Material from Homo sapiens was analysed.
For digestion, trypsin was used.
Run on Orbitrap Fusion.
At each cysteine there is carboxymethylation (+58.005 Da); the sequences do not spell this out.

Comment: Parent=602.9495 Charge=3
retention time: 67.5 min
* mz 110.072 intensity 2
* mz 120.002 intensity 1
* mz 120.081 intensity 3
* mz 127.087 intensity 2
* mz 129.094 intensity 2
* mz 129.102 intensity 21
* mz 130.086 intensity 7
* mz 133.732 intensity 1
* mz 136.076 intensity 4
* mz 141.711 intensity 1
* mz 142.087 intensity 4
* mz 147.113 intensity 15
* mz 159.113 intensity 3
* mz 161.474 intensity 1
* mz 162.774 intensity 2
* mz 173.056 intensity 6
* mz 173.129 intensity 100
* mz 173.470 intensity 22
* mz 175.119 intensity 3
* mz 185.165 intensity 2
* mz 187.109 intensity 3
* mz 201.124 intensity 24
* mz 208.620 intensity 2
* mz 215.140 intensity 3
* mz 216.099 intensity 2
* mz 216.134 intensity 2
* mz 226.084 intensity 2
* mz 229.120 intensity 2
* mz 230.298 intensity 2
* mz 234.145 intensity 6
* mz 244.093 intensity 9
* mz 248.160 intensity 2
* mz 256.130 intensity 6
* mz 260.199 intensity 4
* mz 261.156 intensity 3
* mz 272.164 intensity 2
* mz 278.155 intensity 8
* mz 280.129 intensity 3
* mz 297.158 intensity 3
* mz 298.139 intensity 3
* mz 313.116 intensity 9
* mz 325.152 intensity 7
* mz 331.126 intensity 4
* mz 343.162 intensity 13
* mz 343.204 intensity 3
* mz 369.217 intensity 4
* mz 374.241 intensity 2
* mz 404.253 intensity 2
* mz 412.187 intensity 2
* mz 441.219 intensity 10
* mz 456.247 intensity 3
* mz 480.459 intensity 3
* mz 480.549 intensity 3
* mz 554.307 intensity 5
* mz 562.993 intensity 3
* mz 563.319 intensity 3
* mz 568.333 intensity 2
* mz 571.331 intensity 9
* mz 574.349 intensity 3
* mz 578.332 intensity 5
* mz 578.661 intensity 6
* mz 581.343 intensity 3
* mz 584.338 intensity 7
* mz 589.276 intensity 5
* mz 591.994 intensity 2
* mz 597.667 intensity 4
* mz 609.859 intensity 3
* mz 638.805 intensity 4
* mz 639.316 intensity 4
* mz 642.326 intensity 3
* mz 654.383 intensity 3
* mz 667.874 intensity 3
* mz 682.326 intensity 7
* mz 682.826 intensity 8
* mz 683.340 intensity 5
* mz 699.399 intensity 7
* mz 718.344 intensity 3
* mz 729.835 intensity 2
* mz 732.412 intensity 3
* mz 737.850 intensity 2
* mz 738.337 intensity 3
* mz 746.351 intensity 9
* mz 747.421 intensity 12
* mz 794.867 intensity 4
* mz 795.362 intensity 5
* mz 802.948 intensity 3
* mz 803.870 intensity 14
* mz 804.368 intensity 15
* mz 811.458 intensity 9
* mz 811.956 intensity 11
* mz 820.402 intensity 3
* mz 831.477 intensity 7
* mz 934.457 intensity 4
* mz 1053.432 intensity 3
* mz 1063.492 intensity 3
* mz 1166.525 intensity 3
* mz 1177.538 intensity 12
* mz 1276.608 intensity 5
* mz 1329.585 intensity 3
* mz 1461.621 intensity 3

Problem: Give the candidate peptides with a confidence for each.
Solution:
- SLDGASVNENHEIYMK [confident, 99%]

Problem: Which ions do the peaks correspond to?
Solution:
* 173.13 = a2+
* 201.12 = b2+
* 129.10 = y1-H2O+
* 804.37 = y14++ isotope
* 147.11 = y1+
* 803.87 = y14++
* 343.16 = internal-VNE
* 1177.54 = y9+
* 441.22 = y3+
* 244.09 = internal-NE
* 746.35 = y13++
* 682.83 = y11++ isotope
* 278.16 = y2+
* 682.33 = y11++
* 325.15 = internal-VNE-H2O
* 130.09 = y1-NH3+
* 173.06 = internal-DG
* 683.34 = y5+
* 795.36 = y14-NH3++
* 589.28 = y9++
* 1276.61 = y10+
* 554.31 = y4+
* 794.87 = y14-H2O++
* 934.46 = y7+
* 136.08 = Y immonium
* 331.13 = internal-DGAS
* 638.81 = y10++
* 159.11 = internal-SV-CO
* 820.40 = y6+
* 187.11 = internal-SV
* 1063.49 = y8+
* 298.14 = b3-H2O+
* 226.08 = internal-NE-H2O
* 737.85 = y13-NH3++
* 229.12 = internal-LD
* 110.07 = H immonium
* 216.10 = internal-GAS

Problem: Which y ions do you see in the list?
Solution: y1, y2, y3, y4, y5, y6, y7, y8, y9, y10, y11, y13 and y14.

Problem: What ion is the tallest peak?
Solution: Ion: a2+. m/z: 173.129. Corresponds to the first 2 residues (SL), charge 1+, minus CO.

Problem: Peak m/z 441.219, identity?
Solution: For m/z 441.219, the assignment is y3+: the last 3 residues (YMK), charge 1+.